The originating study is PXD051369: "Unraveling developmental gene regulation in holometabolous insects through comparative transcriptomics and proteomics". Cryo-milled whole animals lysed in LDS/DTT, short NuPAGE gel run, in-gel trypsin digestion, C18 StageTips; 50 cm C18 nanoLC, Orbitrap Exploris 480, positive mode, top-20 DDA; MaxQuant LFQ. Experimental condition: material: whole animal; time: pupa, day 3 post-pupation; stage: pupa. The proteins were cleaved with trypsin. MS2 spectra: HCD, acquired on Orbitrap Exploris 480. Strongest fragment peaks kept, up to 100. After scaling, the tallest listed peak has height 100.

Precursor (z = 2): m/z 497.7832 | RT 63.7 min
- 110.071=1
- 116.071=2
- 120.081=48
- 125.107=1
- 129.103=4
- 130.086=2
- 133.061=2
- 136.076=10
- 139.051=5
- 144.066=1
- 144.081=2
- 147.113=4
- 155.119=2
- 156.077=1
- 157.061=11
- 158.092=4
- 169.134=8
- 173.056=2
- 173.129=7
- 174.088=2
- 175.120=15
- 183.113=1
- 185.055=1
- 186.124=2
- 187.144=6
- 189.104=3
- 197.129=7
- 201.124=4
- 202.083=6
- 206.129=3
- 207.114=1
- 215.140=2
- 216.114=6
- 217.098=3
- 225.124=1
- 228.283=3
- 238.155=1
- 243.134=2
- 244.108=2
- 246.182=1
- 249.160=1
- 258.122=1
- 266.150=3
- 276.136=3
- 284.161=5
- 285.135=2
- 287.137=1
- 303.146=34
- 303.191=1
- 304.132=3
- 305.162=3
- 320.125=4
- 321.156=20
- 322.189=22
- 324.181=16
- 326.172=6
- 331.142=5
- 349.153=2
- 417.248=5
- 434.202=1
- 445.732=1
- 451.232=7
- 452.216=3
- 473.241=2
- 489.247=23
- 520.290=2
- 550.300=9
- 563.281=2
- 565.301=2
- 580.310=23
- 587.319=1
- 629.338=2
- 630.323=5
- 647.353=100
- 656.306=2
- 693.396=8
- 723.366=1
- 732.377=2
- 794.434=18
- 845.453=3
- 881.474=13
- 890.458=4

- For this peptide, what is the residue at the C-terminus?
  R (arginine).

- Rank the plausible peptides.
  LSTIYLER, confident

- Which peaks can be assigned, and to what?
  imm(Y) (136.076); y1-NH3 (158.092); a2 (173.129); y1 (175.120); b2-H2O (183.113); b2 (201.124); b3-H2O (284.161); y2-NH3 (287.137); y3 (417.248); y4-NH3 (563.281); y4 (580.310); y5 (693.396); y7 (881.474)

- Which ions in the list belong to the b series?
  b2.

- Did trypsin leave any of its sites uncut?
  Count: 0.